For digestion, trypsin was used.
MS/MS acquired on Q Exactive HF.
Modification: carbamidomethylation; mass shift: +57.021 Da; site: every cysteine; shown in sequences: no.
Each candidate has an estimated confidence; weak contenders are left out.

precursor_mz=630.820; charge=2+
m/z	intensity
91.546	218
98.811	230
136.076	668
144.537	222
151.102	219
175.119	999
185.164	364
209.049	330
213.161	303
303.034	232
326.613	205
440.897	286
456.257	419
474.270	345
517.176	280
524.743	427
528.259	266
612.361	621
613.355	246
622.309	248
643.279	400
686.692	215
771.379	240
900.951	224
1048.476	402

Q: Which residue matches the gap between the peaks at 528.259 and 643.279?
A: The observed gap, 115.020, agrees with the residue mass of asparagine (N) with deamidation, 115.027.

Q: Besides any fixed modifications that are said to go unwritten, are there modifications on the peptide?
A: Yes (deamidation on N6).

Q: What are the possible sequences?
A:
  VLYNKN(deam)SHER (98%)

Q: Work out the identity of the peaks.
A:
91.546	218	?
98.811	230	?
136.076	668	Imm-Y
144.537	222	?
151.102	219	?
175.119	999	y1
185.164	364	a2
209.049	330	?
213.161	303	b2
303.034	232	?
326.613	205	?
440.897	286	?
456.257	419	?
474.270	345	?
517.176	280	?
524.743	427	y8^2+
528.259	266	y4
612.361	621	?
613.355	246	?
622.309	248	precursor-NH3^2+
643.279	400	y5
686.692	215	?
771.379	240	y6
900.951	224	?
1048.476	402	y8

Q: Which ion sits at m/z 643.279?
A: At m/z 643.279: y5, corresponding to the last 5 residues (NSHER), charge 1+.

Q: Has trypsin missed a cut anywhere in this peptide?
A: The sequence shows 1: after K5.

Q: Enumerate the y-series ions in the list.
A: y1, y4, y5, y6 and y8.

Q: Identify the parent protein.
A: serine-type D-Ala-D-Ala carboxypeptidase (BATR1942_10020, A0ABM5LYH5), residues 50 to 59.